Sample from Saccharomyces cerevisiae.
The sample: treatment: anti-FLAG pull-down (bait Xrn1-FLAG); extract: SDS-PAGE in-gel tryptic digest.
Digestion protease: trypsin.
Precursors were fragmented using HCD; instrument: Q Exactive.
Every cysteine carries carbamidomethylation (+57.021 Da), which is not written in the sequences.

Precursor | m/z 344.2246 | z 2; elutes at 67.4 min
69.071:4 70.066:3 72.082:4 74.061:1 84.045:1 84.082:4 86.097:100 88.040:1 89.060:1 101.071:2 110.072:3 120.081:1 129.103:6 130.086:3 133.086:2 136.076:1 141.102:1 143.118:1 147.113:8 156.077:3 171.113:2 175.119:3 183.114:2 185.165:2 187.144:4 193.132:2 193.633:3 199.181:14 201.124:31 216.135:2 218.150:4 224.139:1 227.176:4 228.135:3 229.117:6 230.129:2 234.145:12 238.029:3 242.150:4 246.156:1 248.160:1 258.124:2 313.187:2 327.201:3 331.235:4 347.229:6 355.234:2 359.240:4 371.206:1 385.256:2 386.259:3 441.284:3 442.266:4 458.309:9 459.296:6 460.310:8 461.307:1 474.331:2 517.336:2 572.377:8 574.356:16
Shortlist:
* IGGLLSK - very high
Calculated mass: 686.4327 Da
Intensity explained: 65%
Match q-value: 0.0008
Observed mass: 686.435 Da
Peak annotations: 147.113 [y1 +K], 234.145 [y2 +S], 347.229 [y3 +L], 460.310 [y4 +L], 517.336 [y5 +G], 574.356 [y6 +G], 171.113 [b2 +IG], 228.135 [b3 +G], 129.103 [y1-H2O], 130.086 [y1-NH3], 216.135 [y2-H2O], 143.118 [a2], 183.114 [LS-H2O internal], 199.181 [LL-CO internal], 201.124 [LS internal], 227.176 [LL internal], 84.082 [K-NH3 immonium], 86.097 [L/I immonium]